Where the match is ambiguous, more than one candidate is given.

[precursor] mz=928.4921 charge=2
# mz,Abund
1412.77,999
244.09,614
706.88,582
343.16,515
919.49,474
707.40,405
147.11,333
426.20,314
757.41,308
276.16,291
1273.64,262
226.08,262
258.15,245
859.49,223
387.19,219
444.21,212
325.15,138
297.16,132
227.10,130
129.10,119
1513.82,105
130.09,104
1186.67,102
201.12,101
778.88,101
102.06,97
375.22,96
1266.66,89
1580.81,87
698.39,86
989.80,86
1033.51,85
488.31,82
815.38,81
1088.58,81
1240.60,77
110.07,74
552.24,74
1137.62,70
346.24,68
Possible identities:
* ENVTPEVLDRSQLVEK, 0.99
Molecular formula: C79H134N22O29 | Mass error: +0.5 ppm | Intensity explained: 79% | Protein's organism: Homo sapiens | Measured neutral mass: 1854.970 Da | Residues the ladder does not order: E1-N2, P5-E6, V7-D9, R10-S11
Labelled peaks:
1412.77  y12
244.09  b2
706.88  y12^2
343.16  b3
919.49  prec-H2O^2
147.11  y1
426.20  b4-H2O
757.41  y13^2
276.16  y2
226.08  b2-H2O
258.15  y2-H2O
859.49  y7
444.21  b4
325.15  b3-H2O
227.10  internal-PE
129.10  y1-H2O
1513.82  y13
130.09  y1-NH3
1186.67  y10
201.12  internal-VT
102.06  a1
375.22  y3
1580.81  b14
698.39  y12-NH3^2
488.31  y4
1240.60  b11

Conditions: This sample is of Homo sapiens origin. Experimental condition: method: Q Exactive, LC-MS/MS. The peptides come from proteins digested with trypsin. Fragmentation | HCD.